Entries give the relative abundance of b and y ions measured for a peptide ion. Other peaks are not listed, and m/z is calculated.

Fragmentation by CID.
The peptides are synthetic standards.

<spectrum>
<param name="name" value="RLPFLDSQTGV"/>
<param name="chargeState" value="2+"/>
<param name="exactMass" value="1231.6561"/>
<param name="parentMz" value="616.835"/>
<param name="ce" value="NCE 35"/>
<productMz>175.108 270.192 276.155 314.202 367.245 404.214 415.232 479.261 491.246 514.314 529.785 558.296 606.273 627.398 719.357 742.425 829.457 866.425 957.515 963.478 1058.563 1076.562 1115.584</productMz>
<intensity>2 25 21 1 1 4 3 5 13 26 100 70 11 43 17 37 11 2 59 38 26 1 7</intensity>
<assignment>"y2" "b2" "y3" "b5^2+" "b3" "y4" "b7^2+" "b8^2+" "y5" "b4" "b9^2+" "b10^2+" "y6" "b5" "y7" "b6" "b7" "y8" "b8" "y9" "b9" "y10" "b10"</assignment>
</spectrum>

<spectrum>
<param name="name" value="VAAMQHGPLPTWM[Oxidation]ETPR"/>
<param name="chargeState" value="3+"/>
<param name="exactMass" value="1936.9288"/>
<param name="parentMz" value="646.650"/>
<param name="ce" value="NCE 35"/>
<productMz>187.113 242.150 272.172 319.658 325.152 348.168 373.190 373.219 396.695 418.192 453.237 501.249 501.763 502.262 517.242 552.287 573.784 622.311 638.308 645.327 649.297 695.329 718.844 719.351 783.366 783.380 792.382 833.889 835.377 882.416 884.419 905.466 919.937 936.424 1002.519 1033.477 1103.567 1146.561 1243.614 1289.646 1300.635 1437.694</productMz>
<intensity>1 3 5 1 1 1 7 7 2 6 15 3 3 13 92 5 4 5 41 1 1 5 15 15 13 13 3 9 11 2 100 62 12 4 1 17 2 1 1 1 1 1</intensity>
<assignment>"y3^2+" "b3" "y2" "b6^2+" "y5^2+" "b7^2+" "b4" "y3" "b8^2+" "y6^2+" "b9^2+" "b5" "b10^2+" "y4" "y8^2+" "b11^2+" "y9^2+" "y10^2+" "b6" "b12^2+" "y5" "b7" "b13^2+" "y12^2+" "b14^2+" "y13^2+" "b8" "b15^2+" "y6" "b16^2+" "y15^2+" "b9" "y16^2+" "y7" "b10" "y8" "b11" "y9" "y10" "b12" "y11" "y12"</assignment>
</spectrum>

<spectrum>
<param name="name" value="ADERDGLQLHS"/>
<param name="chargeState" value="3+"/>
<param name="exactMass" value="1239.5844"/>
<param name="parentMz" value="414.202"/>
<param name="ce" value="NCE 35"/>
<productMz>122.058 178.600 187.071 236.611 242.629 243.109 294.125 299.171 316.114 322.635 327.682 356.193 379.177 385.196 443.207 463.246 472.215 484.251 499.749 527.767 568.278 585.281 587.242 597.336 644.263 654.357 757.348 769.384 885.406 925.485 998.490</productMz>
<intensity>1 1 29 5 18 18 20 12 3 6 6 60 45 17 17 11 9 57 2 100 16 47 6 6 13 14 7 2 1 1 1</intensity>
<assignment>"y2^2+" "y3^2+" "b2" "b4^2+" "y4^2+" "y2" "b5^2+" "y5^2+" "b3" "b6^2+" "y6^2+" "y3" "b7^2+" "y7^2+" "b8^2+" "y8^2+" "b4" "y4" "b9^2+" "y9^2+" "b10^2+" "y10^2+" "b5" "y5" "b6" "y6" "b7" "y7" "b8" "y8" "b9"</assignment>
</spectrum>

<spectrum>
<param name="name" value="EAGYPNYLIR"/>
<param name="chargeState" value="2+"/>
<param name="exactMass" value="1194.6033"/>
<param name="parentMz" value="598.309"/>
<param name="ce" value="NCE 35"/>
<productMz>175.119 201.087 258.108 288.203 388.227 401.287 421.172 469.758 498.269 518.225 533.788 564.350 632.267 678.393 775.446 795.331 908.415 938.509 995.531 1021.499 1066.568</productMz>
<intensity>1 1 1 2 12 4 9 1 1 1 1 2 1 2 100 1 1 1 4 1 1</intensity>
<assignment>"y1" "b2" "b3" "y2" "y6^2+" "y3" "b4" "y7^2+" "y8^2+" "b5" "y9^2+" "y4" "b6" "y5" "y6" "b7" "b8" "y7" "y8" "b9" "y9"</assignment>
</spectrum>